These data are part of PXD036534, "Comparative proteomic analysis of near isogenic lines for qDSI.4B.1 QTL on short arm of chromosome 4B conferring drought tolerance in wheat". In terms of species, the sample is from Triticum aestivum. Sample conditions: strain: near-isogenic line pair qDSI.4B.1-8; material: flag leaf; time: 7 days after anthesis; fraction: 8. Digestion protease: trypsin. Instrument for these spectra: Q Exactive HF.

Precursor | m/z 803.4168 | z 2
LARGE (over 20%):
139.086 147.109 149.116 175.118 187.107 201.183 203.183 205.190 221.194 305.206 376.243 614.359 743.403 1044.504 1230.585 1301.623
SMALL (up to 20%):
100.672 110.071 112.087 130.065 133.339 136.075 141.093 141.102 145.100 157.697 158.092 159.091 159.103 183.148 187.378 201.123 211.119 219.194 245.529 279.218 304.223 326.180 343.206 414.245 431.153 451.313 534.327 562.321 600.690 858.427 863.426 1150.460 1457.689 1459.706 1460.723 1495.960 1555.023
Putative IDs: {"[+304.2054]-AWWDEISARPA": "secure, 99%"}
Elemental formula: C67[13C]7H108N19[15N]O20
Error: -4.0 ppm
Explained intensity: 40%
Cleavages seen: 8 of 10
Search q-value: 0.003
Termini: one end was not made by the enzyme
Order not fixed by the main ion series: I6-S7, P10-A11
What each peak is:
mz,ion
376.243,b1
1230.585,y10
743.403,y7
1044.504,y9
187.107,y2
614.359,y6
159.091,Imm-W
562.321,b2
858.427,y8
414.245,y4
863.426,b4
343.206,y3
534.327,a2
112.087,Imm-R-NH3
431.153,internal WDE
326.180,y3-NH3